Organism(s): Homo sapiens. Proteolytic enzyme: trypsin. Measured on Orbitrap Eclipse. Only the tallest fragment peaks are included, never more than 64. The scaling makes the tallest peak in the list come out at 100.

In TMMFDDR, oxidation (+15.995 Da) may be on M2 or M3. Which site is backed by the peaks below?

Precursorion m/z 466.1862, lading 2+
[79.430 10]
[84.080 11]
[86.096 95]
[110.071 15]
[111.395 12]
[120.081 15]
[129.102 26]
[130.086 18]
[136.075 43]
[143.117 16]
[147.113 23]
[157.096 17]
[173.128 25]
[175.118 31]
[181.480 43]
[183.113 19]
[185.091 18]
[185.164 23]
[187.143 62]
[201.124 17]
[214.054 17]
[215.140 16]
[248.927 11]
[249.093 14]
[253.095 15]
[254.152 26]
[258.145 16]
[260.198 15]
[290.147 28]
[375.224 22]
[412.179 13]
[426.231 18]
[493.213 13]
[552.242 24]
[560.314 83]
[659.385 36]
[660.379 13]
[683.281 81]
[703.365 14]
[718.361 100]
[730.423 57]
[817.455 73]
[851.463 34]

Site assignment: M2 (TM(ox)MFDDR). What is seen for b2 at 249.093 and y5 at 683.281 fits M2 and does not fit M3.

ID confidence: 98%
Peak labels:
175.118	y1
290.147	y2
552.242	y4
683.281	y5
249.093	b2
185.091	b2-64
120.081	F immonium